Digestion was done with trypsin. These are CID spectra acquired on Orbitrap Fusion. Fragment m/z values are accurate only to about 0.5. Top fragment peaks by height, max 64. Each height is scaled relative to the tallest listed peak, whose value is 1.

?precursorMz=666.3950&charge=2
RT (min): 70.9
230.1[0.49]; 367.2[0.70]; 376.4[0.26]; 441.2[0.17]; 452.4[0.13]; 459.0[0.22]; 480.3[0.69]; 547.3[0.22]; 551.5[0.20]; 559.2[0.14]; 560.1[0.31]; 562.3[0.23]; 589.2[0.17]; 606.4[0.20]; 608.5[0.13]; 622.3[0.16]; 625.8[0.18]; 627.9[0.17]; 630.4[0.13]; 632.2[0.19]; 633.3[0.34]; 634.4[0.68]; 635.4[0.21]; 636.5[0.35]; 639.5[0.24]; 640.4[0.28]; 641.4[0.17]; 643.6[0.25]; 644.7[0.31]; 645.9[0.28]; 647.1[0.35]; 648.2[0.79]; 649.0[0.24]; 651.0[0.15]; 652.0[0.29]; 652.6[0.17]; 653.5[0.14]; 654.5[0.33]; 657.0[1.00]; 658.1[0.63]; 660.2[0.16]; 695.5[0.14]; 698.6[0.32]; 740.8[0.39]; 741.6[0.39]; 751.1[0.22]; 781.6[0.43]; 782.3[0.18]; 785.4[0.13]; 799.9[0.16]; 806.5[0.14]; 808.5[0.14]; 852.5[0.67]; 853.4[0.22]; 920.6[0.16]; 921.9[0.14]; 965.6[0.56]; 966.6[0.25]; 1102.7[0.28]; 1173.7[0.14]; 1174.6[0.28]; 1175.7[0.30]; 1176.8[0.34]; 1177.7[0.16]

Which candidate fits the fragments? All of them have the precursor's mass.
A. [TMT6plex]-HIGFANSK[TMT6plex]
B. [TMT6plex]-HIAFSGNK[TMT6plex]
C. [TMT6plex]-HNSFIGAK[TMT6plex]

Select B ([TMT6plex]-HIAFSGNK[TMT6plex]).

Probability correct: 0.99
Matched peaks:
367.2  b1
376.4  y1
452.4  a2
480.3  b2
547.3  y3
551.5  b3
634.4  y4
635.4  y4 isotope
698.6  b4
781.6  y5
785.4  b5
852.5  y6
853.4  y6 isotope
965.6  y7
966.6  y7 isotope